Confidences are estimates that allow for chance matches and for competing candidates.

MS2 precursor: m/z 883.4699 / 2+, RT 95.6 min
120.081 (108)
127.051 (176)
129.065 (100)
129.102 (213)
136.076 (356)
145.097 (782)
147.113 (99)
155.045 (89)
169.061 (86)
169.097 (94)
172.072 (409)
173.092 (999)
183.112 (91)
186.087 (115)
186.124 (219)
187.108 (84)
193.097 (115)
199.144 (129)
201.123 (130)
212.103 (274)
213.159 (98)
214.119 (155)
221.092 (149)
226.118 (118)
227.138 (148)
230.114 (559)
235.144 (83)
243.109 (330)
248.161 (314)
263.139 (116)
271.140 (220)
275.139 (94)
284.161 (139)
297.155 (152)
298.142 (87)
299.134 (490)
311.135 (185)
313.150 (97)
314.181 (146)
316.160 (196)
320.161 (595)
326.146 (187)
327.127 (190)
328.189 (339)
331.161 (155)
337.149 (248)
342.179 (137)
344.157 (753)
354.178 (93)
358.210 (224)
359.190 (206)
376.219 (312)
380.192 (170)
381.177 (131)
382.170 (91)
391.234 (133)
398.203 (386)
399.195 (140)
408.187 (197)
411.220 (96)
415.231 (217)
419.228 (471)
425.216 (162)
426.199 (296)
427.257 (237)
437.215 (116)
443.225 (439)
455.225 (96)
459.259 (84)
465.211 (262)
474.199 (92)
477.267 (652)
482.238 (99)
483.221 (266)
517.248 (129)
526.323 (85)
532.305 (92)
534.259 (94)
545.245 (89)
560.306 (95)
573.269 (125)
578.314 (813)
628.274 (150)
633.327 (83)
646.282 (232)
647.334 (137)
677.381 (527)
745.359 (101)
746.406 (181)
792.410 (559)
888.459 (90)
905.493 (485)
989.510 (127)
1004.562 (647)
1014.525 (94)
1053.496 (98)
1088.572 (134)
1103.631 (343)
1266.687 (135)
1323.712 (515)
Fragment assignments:
  147.113 y1 +K
  248.161 y2 +T
  376.219 y3 +Q
  477.267 y4 +T
  578.314 y5 +T
  677.381 y6 +V
  792.410 y7 +D
  905.493 y8 +I
  1004.562 y9 +V
  1103.631 y10 +V
  1266.687 y11 +Y
  1323.712 y12 +G
  173.092 b2 +TA
  230.114 b3 +G
  344.157 b4 +N
  443.225 b5 +V
  129.102 y1-H2O
  358.210 y3-H2O
  359.190 y3-NH3
  459.259 y4-H2O
  560.306 y5-H2O
  888.459 y8-NH3
  212.103 b3-H2O
  326.146 b4-H2O
  327.127 b4-NH3
  425.216 b5-H2O
  426.199 b5-NH3
  482.238 b6-H2O
  483.221 b6-NH3
  646.282 b7-NH3
  745.359 b8-NH3
  145.097 a2
  316.160 a4
  415.231 a5
  129.065 internal AG
  172.072 internal GN
  183.112 internal VT-H2O
  186.124 internal NV-CO
  193.097 internal GY-CO
  199.144 internal VV
  201.123 internal VT
  213.159 internal VI
  214.119 internal NV
  221.092 internal GY
  235.144 internal YV-CO
  243.109 internal AGN
  263.139 internal YV
  271.140 internal GNV
  313.150 internal TTQ-H2O
  320.161 internal VGY
  328.189 internal VID
  331.161 internal TTQ
  342.179 internal AGNV
  419.228 internal VGYV
  427.257 internal VVID
  136.076 imm Y
Proposed peptide: TAGNVGYVVIDVTTQTK
P(correct): 99%
Theoretical neutral mass: 1764.9258 Da | Mass error: -0.3 ppm | Explained intensity: 73% | Bonds covered: 15 of 16 | Source protein: D-3-phosphoglycerate dehydrogenase (serA, B4F0P9) | Position in protein: 377-393 | Organism: Proteus mirabilis | Measured neutral mass: 1764.925 Da

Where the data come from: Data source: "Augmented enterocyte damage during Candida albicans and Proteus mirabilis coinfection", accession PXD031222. Species in the dataset: Candida albicans and Proteus mirabilis HI4320. Sample conditions: strain: HI4320; medium: KBM cell culture medium; treatment: none (unconditioned medium); time: 5 h. The peptides result from digestion with trypsin. The instrument was Q Exactive HF.